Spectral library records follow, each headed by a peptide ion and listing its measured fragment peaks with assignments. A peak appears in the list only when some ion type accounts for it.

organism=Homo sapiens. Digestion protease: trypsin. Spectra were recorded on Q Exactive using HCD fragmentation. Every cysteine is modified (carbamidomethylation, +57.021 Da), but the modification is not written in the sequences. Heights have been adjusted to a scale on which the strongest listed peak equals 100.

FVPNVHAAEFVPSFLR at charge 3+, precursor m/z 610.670
175.121 17 y1
219.152 100 a2
247.146 20 b2
310.186 23 y5 2+
519.270 14 internal PNVHA
619.363 75 y5
637.341 17 y11 2+
718.428 14 y6
792.429 51 y14 2+
865.483 16 y7
1065.581 40 y9
1136.630 38 y10
1273.657 17 y11
Estimated confidence: very high, 99%

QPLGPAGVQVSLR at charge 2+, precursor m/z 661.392
101.072 12 a1
175.121 14 y1
208.112 17 b2-H2O
226.122 11 b2
322.184 9 b3-NH3
379.204 16 b4-NH3
463.780 20 y9 2+
602.367 15 y5
652.386 100 precursor-H2O 2+
652.877 67 precursor-NH3 2+
758.462 41 y7
829.497 11 y8
926.549 22 y9
983.578 22 y10
1096.652 20 y11
Estimated confidence: very high, 99%